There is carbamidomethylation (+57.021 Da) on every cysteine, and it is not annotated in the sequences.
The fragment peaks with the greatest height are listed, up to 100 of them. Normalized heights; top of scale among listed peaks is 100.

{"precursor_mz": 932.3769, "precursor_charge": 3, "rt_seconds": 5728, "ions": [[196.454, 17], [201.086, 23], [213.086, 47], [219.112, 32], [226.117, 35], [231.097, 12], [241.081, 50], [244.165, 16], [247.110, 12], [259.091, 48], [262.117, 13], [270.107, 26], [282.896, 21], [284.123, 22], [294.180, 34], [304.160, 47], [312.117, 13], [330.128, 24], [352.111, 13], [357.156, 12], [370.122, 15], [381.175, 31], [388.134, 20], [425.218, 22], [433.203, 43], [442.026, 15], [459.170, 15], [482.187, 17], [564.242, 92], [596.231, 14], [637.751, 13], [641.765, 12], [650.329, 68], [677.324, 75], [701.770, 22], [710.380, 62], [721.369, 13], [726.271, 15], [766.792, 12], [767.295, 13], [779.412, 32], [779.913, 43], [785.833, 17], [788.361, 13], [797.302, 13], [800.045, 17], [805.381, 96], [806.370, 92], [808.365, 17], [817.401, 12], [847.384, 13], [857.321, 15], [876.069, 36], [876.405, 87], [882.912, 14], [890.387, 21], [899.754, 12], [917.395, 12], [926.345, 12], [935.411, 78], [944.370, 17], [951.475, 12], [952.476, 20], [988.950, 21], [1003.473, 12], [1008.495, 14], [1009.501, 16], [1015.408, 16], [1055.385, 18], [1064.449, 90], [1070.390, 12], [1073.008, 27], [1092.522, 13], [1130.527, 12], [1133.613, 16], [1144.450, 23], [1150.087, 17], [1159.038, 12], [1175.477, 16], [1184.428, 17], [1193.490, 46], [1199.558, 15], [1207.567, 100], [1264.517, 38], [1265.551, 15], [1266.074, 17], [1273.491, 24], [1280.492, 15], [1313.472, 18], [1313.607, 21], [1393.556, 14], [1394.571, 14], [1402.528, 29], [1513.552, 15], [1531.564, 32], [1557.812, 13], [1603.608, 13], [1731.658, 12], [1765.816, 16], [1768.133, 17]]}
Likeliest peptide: AFNDTEEHAEEEEAEEEELMEER [high, 99%]
Monoisotopic mass: 2794.1036 Da
Share of listed intensity explained: 38%
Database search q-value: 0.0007
Organism: Sparus aurata
Termini: one end was not made by the enzyme
Order not fixed by the main ion series: A1-F2, N3-H8, E22-R23
Identified fragments: y4 at 564.242, y6 at 806.370, y8 at 1064.449, y7 at 935.411, y5 at 677.324, y2 at 304.160, y9 at 1193.490, y3 at 433.203, y10 at 1264.517, b13 at 1531.564, b2 at 219.112, b12 at 1402.528, internal AEE at 330.128, b11 at 1273.491, b10 at 1144.450, b12^2 at 701.770, internal EEE at 388.134, b8 at 944.370, b9 at 1015.408, y9-18 at 1175.477, internal EEE-18 at 370.122, b15-18^2 at 857.321, internal AEEE at 459.170, y21-17^2 at 1280.492, b13-18 at 1513.552, y11 M+1 at 1394.571, y11 at 1393.556, internal AEE-18 at 312.117, y6-18 at 788.361, y7-18 at 917.395, b15 at 1731.658

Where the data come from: organism=Sparus aurata. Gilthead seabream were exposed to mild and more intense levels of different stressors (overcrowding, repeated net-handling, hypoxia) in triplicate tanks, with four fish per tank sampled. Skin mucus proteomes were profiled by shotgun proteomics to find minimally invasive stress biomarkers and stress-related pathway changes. Recorded for this sample: material: skin mucus; treatment: hypoxia. The digesting enzyme was trypsin. The mass spectrometer used for acquisition was Q Exactive.